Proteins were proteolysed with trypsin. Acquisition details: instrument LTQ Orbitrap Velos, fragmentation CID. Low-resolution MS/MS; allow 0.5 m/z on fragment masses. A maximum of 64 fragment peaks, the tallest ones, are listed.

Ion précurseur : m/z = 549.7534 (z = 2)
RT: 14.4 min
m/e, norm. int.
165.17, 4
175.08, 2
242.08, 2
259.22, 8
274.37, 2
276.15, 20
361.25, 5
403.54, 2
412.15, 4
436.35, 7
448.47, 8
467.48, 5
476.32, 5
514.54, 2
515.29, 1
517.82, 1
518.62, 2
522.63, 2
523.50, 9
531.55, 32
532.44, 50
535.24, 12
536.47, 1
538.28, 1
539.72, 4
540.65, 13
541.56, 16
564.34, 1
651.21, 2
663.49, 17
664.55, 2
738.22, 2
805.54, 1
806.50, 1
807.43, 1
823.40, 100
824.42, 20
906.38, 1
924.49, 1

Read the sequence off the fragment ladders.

In neutral form, the 2+ precursor at m/z 549.7534 has a mass of 1097.492 Da.

Starting from water plus a proton (19.018), the y series reads from the C-terminus:
y2 274.37: +255.35 = a gap that could be R + V
y3 361.25: +86.88 = S
y4 448.47: +87.22 = S
y5 535.24: +86.77 = S
y6 663.49: +128.25 = K/Q
y7 823.40: +159.91 = C(+57.02)
Subtract the last y ion from the whole peptide (MH+): 275.10 = a gap that could be C(+57.02) + D, or F + K/Q, or K/Q + M(+15.99)

From the N-terminus, the b series, with one proton (1.007) as its origin:
b2 276.15: +275.14 = a gap that could be C(+57.02) + D, or F + K/Q, or K/Q + M(+15.99)
b3 436.35: +160.20 = C(+57.02)
b4 564.34: +127.99 = K/Q
b5 651.21: +86.87 = S
b6 738.22: +87.01 = S
b(n) 924.49: +186.27 = a gap that could be W, or A + D, or E + G, or S + V
MH+ - H2O - last b ion: 156.00 = R

b 924.49 plus y 274.37 differs from the neutral mass plus two protons by 99.35 = V

These singly charged ions give only part of the sequence: [gap 275.14]C(cam)(K/Q)SSSVR.

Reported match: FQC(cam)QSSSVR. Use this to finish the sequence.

FQ accounts for the 275.14 gap (calc. 275.127).
Calculated mass 1097.492 Da; observed 1097.492 Da.

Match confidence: 99%
Annotation:
b2-NH3: 259.22
y2: 274.37
b2: 276.15
y3: 361.25
y7²⁺: 412.15
b3: 436.35
y4: 448.47
y8²⁺: 476.32
y5: 535.24
precursor-H2O²⁺: 540.65
b4: 564.34
b5: 651.21
y6: 663.49
y6 isotope: 664.55
b6: 738.22
y7: 823.40
y7 isotope: 824.42
b8: 924.49